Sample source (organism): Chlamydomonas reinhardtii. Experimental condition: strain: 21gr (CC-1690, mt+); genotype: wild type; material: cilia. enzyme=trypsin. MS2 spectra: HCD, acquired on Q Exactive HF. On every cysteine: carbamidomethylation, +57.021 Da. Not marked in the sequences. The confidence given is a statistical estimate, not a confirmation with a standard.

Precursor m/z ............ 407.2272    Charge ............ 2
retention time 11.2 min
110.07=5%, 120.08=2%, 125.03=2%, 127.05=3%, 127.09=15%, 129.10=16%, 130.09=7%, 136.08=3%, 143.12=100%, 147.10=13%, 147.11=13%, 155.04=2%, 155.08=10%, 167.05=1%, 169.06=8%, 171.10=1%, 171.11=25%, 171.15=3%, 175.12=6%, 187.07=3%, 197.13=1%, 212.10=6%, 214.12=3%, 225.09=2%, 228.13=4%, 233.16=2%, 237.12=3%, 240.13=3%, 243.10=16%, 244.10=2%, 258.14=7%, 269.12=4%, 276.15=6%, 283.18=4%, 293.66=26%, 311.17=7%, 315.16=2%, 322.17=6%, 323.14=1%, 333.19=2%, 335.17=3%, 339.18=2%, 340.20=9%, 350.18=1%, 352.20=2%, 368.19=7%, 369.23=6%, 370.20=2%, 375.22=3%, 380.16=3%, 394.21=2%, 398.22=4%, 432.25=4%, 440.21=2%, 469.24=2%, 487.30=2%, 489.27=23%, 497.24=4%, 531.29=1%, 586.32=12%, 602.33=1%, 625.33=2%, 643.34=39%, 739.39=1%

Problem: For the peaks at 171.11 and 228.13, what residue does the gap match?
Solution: Spacing 57.02 -> glycine (G), residue mass 57.02.

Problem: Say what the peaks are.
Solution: 147.11 = y1, 276.15 = y2, 375.22 = y3, 432.25 = y4, 489.27 = y5, 586.32 = y6, 293.66 = y6^2, 643.34 = y7, 322.17 = y7^2, 171.11 = b2, 228.13 = b3, 129.10 = y1-18, 130.09 = y1-17, 258.14 = y2-18, 625.33 = y7-18, 143.12 = a2, 398.22 = p-18^2, 127.09 = int GP-28, 155.08 = int GP, 212.10 = int GPG, 214.12 = int GGV, 269.12 = int GPGG, 311.17 = int PGGV, 440.21 = int PGGVE

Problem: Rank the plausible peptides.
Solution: GLGPGGVEK
How sure: 0.99

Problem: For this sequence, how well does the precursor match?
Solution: +0.8 ppm, based on a calculated m/z of 407.2269.

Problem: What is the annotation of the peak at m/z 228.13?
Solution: The peak at m/z 228.13 belongs to b3, i.e. the first 3 residues (GLG), charge 1+.